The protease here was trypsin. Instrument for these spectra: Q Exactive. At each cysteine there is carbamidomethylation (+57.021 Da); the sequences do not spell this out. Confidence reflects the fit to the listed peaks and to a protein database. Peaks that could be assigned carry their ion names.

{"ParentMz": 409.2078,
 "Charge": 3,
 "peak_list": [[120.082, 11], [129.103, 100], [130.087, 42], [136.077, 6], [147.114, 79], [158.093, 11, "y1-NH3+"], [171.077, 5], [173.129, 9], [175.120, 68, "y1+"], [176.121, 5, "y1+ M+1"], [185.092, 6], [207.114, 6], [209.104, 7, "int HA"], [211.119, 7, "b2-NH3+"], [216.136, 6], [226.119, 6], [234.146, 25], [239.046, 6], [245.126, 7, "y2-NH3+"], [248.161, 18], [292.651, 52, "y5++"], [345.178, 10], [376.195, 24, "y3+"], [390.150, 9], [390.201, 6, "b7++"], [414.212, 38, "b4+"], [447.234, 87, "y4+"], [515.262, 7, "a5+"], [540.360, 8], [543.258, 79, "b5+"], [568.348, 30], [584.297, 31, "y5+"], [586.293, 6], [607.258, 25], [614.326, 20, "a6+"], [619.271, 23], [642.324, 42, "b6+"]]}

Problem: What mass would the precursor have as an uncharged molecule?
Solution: That works out to 1224.602 Da: (m/z − 1.00728) × 3.

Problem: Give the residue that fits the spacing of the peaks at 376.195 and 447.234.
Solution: Delta = 71.039; match: alanine (A) (residue mass 71.037).

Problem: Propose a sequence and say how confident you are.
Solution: ARADEVHANSR
Probability: 99%